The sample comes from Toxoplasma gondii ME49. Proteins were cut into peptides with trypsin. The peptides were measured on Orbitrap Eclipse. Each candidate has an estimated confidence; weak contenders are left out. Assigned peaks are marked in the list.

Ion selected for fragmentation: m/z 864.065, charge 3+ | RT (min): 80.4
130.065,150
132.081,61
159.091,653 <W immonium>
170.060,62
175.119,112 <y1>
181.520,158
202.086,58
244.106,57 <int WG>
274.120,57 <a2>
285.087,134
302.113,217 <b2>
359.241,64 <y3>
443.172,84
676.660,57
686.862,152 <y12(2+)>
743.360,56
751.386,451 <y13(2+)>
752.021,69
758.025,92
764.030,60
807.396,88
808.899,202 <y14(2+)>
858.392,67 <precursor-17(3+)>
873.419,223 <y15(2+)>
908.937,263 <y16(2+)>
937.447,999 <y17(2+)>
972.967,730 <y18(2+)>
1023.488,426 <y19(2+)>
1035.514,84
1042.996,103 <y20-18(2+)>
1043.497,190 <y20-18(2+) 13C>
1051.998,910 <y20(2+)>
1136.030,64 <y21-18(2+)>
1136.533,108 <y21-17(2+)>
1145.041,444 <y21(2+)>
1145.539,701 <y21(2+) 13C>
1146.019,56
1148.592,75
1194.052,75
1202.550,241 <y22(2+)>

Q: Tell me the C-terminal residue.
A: It is arginine (R).

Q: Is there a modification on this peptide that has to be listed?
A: No, there is none to report.

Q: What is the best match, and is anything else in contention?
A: WDWGTAGAEDEGLTEAERQELAR (confidence 99%)

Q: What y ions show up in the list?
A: y1, y3, y12, y13, y14, y15, y16, y17, y18, y19, y20, y21 and y22.

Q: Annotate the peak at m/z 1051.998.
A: The m/z 1051.998 peak is y20(2+), meaning the last 20 residues (GTAGAEDEGLTEAERQELAR), charge 2+.